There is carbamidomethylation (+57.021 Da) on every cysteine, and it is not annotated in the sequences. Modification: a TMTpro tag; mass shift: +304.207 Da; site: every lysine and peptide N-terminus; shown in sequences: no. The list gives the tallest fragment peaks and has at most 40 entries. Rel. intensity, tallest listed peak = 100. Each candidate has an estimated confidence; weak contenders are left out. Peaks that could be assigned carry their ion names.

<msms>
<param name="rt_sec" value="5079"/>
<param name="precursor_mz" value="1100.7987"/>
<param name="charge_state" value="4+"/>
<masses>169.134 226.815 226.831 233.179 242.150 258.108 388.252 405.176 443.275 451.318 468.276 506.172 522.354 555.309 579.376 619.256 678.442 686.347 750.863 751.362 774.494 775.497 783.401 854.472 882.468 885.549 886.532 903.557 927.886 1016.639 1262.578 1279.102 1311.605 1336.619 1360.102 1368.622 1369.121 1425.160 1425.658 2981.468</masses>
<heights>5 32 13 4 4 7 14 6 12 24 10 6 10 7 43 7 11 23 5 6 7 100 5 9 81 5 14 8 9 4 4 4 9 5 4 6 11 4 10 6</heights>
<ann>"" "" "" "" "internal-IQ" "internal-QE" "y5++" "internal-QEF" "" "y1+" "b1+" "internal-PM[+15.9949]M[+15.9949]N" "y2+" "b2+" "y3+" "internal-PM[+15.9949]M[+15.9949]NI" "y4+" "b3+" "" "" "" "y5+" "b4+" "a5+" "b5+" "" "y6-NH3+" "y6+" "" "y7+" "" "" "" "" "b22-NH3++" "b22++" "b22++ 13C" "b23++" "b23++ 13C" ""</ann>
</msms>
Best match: YSMPVPM[+15.9949]M[+15.9949]NIINGGEHADNNVDIQEFMIQPVGAK, probability 90%
Theoretical neutral mass: 4399.1606 Da
Explained intensity: 77%
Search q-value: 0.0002
Measured neutral mass: 4399.166 Da
Order taken from the database: P6-D22, Q24-M27

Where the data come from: Proteins were digested with trypsin. Instrument used: Orbitrap Fusion Lumos.